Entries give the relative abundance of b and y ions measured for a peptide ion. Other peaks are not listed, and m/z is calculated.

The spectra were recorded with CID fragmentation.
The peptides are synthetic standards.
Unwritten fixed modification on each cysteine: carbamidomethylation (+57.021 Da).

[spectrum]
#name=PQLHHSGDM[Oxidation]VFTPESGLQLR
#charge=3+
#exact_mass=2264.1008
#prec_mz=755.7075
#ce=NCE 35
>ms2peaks
683.81, 100 "b12++";
899.49, 89 "y8";
633.29, 43 "b11++";
1000.54, 34 "y9";
559.76, 22 "b10++";
450.25, 21 "y8++";
673.40, 17 "y6";
510.22, 14 "b9++";
1147.61, 14 "y10";
574.31, 13 "y10++";
613.32, 10 "b5";
586.37, 9 "y5";
1366.62, 9 "b12";
288.20, 7 "y2";
872.40, 7 "b8";
700.35, 6 "b6";
529.35, 6 "y4";
697.36, 6 "y12++";
1020.50, 6 "y18++";
796.86, 6 "b14++";
840.38, 5 "b15++";
868.89, 4 "b16++";
476.26, 4 "b4";
1265.57, 4 "b11";
416.26, 4 "y3";
436.70, 4 "b8++";
1118.50, 3 "b10";
1019.44, 3 "b9";
226.12, 2 "b2";
500.77, 2 "y9++";
783.39, 2 "y14++";
379.19, 2 "b7++";
339.20, 1 "b3";
1084.53, 1 "y19++";
307.16, 1 "b5++";
1393.71, 1 "y12";
350.68, 1 "b6++";
1565.76, 1 "y14";
265.18, 1 "y4++";
1508.74, 1 "y13";
1592.72, 1 "b14";
757.37, 1 "b7"

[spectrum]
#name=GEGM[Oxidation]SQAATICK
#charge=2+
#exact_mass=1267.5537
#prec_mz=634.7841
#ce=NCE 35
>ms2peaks
521.28, 100 "y4";
663.35, 72 "y6";
878.44, 66 "y8";
307.14, 58 "y2";
592.31, 58 "y5";
420.23, 40 "y3";
748.29, 31 "b8";
791.41, 24 "y7";
962.42, 20 "b10";
391.13, 15 "b4";
1122.46, 14 "b11";
677.26, 13 "b7";
1082.50, 13 "y10";
606.22, 12 "b6";
606.27, 12 "y11++";
849.34, 12 "b9";
513.24, 7 "y9++";
244.09, 5 "b3";
478.16, 4 "b5";
1025.48, 3 "y9";
187.07, 2 "b2";
396.21, 1 "y7++";
332.18, 1 "y6++"

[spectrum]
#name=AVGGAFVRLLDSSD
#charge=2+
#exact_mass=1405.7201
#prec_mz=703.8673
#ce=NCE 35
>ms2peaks
984.60, 100 "b10";
805.41, 33 "y7";
1099.63, 31 "b11";
1051.54, 28 "y9";
904.47, 27 "y8";
423.14, 22 "y4";
1236.62, 18 "y12";
871.51, 16 "b9";
758.43, 14 "b8";
602.33, 12 "b7";
637.35, 12 "b13++";
1186.66, 11 "b12";
503.26, 11 "b6";
649.30, 9 "y6";
593.83, 9 "b12++";
536.22, 8 "y5";
308.11, 7 "y3";
221.08, 7 "y2";
618.81, 6 "y12++";
356.19, 5 "b5";
550.32, 5 "b11++";
1122.58, 4 "y10";
1179.60, 3 "y11";
285.16, 1 "b4";
668.35, 1 "y13++";
436.26, 1 "b9++";
590.30, 1 "y11++";
228.13, 1 "b3";
403.21, 1 "y7++";
526.27, 1 "y9++";
1273.69, 1 "b13";
561.79, 1 "y10++";
379.72, 1 "b8++";
1335.69, 1 "y13";
452.74, 1 "y8++"

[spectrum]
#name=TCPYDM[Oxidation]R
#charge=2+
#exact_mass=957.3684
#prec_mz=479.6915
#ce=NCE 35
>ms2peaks
697.30, 100 "y5";
262.09, 40 "b2";
322.15, 9 "y2";
637.23, 7 "b5";
349.15, 5 "y5++";
429.17, 2 "y6++";
600.24, 1 "y4";
437.18, 1 "y3";
359.14, 1 "b3";
522.20, 1 "b4";
175.12, 1 "y1";
784.26, 1 "b6";
857.33, 1 "y6"

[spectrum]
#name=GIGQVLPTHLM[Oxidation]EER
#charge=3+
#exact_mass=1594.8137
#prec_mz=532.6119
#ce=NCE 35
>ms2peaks
713.36, 100 "y12++";
620.82, 81 "y10++";
571.29, 63 "y9++";
514.75, 30 "y8++";
455.26, 15 "b5";
684.85, 7 "y11++";
356.19, 7 "b4";
568.35, 7 "b6";
171.11, 5 "b2";
766.45, 3 "b8";
304.16, 2 "y2";
646.84, 2 "b12++";
466.22, 1 "y7++";
228.13, 1 "b3";
433.20, 1 "y3";
415.69, 1 "y6++";
1028.48, 1 "y8";
711.36, 1 "b13++";
693.32, 1 "y5";
175.12, 1 "y1";
452.26, 1 "b9++";
508.80, 1 "b10++";
665.40, 1 "b7";
769.90, 1 "y13++";
830.38, 1 "y6";
580.24, 1 "y4";
582.32, 1 "b11++";
347.17, 1 "y5++";
1141.57, 1 "y9";
217.11, 1 "y3++";
931.43, 1 "y7";
1240.64, 1 "y10";
903.50, 1 "b9"